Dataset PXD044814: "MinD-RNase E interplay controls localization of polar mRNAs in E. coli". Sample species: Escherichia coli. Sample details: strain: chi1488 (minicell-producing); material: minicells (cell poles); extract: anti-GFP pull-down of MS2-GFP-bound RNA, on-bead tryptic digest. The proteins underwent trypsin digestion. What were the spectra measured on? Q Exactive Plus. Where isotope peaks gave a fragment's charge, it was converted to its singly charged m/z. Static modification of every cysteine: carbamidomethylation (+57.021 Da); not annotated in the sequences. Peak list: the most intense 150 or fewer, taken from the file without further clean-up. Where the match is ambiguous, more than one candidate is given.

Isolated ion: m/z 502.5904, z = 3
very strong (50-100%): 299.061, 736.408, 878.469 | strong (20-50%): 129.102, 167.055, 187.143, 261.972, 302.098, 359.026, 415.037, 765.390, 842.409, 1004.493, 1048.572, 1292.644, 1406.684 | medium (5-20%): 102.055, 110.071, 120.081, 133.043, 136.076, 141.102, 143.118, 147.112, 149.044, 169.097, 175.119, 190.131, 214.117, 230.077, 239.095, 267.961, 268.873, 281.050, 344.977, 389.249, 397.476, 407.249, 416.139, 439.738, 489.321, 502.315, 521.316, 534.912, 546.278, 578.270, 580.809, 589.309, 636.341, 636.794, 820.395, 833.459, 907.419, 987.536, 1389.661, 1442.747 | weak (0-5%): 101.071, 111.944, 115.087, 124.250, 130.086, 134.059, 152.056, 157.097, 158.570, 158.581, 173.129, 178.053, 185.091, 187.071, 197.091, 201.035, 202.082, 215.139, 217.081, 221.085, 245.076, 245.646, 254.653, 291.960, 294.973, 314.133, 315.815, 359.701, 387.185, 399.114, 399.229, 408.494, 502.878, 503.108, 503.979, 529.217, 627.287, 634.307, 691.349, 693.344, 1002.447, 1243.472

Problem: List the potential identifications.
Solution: VNDEGIIEDARFK [99%]

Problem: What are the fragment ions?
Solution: immonium E = 102.055, immonium F = 120.081, y1-H2O = 129.102, y1-NH3 = 130.086, y1 = 147.112, b2-NH3 = 197.091, b2 = 214.117, int(DEG) = 302.098, int(NDEG) = 416.139, y7++ = 439.738, y4 = 521.316, y10++ = 589.309, y5 = 636.341, y6 = 765.390, y7 = 878.469, y9 = 1048.572, y11 = 1292.644, y12-NH3 = 1389.661, y12 = 1406.684

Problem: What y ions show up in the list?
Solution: y1, y4, y5, y6, y7, y9, y10, y11 and y12.

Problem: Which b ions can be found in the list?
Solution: b2.

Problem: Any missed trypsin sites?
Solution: The peptide has 1, after R11.